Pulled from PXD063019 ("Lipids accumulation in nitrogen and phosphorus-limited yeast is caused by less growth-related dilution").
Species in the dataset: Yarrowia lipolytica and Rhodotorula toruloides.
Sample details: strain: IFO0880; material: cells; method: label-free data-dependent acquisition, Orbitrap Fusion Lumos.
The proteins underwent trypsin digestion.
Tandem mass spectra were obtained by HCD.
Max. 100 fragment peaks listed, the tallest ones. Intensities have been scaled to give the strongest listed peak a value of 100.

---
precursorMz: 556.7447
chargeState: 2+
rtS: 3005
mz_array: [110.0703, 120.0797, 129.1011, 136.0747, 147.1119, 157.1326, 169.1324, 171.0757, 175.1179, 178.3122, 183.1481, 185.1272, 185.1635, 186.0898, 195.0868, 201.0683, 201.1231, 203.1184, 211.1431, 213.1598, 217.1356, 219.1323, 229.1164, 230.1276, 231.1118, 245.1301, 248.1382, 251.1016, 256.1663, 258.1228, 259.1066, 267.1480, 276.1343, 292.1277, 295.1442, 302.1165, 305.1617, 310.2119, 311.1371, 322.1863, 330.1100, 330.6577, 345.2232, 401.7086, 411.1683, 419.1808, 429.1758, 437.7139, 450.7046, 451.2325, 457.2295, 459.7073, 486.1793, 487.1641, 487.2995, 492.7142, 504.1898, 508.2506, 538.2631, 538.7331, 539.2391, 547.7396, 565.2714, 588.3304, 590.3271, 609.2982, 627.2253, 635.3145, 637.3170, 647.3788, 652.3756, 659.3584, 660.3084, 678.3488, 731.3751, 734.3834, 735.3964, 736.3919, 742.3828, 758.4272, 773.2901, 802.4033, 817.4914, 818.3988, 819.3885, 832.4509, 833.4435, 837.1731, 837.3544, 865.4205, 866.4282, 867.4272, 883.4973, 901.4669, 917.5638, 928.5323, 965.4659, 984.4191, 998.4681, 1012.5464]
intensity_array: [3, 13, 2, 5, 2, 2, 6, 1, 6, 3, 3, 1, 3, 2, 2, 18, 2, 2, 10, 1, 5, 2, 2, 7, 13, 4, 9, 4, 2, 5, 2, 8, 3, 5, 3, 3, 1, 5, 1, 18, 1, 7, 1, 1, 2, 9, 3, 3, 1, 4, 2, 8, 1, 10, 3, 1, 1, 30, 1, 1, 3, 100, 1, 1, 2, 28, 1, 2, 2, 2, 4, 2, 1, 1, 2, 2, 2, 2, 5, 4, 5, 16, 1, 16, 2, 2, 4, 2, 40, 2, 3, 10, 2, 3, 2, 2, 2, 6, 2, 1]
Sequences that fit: {"QFC(nem)TGEFR": "99%"}
PTMs: N-ethylmaleimide on C3
Elemental formula: C49H69N13O15S
Precursor error: -0.7 ppm
Matched intensity: 52%
Bonds covered: 7 of 7
Precursor neutral mass: 1111.475 Da
Stretches of unproven order: none
Annotated peaks: 120.0797 [imm(F)], 175.1179 [y1], 248.1382 [a2], 258.1228 [b2-H2O], 259.1066 [b2-NH3], 276.1343 [b2], 302.1165 [internal C(nem)T-CO], 305.1617 [y2-NH3], 322.1863 [y2], 330.1100 [internal C(nem)T], 419.1808 [y6²⁺], 451.2325 [y3], 486.1793 [b3-H2O], 487.1641 [b3-NH3], 492.7142 [y7²⁺], 504.1898 [b3], 508.2506 [y4], 547.7396 [precursor-H2O²⁺], 609.2982 [y5], 773.2901 [b6-H2O], 837.3544 [y6], 984.4191 [y7]